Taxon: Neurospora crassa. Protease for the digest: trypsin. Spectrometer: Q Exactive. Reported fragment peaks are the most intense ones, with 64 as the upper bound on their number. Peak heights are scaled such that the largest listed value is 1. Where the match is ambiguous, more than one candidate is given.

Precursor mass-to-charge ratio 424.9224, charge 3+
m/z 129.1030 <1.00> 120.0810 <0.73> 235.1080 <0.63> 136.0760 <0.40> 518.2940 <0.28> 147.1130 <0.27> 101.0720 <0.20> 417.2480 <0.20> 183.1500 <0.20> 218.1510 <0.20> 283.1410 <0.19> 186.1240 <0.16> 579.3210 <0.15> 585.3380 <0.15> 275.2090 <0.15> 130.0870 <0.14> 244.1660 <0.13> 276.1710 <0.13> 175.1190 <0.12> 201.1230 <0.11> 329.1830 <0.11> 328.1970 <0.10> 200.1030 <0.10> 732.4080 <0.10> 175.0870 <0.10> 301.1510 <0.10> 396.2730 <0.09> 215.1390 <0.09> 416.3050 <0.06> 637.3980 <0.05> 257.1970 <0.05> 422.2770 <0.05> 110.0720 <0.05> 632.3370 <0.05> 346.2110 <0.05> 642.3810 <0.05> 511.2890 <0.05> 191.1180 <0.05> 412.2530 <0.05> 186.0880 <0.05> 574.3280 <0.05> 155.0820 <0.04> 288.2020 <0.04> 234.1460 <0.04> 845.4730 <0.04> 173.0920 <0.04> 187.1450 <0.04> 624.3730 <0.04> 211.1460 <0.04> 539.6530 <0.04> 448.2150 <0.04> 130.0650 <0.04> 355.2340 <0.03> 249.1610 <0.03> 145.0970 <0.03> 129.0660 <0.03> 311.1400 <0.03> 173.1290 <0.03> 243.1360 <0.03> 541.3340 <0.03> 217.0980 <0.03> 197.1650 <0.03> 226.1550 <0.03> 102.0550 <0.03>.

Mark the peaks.
- y1 +K, 147.1130
- y2 +A, 218.1510
- y3 +Q, 346.2110
- y4 +A, 417.2480
- y5 +T, 518.2940
- b5, 541.3340
- b6 +T, 642.3810
- y1-H2O, 129.1030
- y1-NH3, 130.0870
- y2-NH3, 201.1230
- y3-H2O, 328.1970
- y3-NH3, 329.1830
- b6-H2O, 624.3730
- imm Q, 101.0720
- imm E, 102.0550

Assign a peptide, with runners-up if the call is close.
LGKLETLTAQAK [0.99]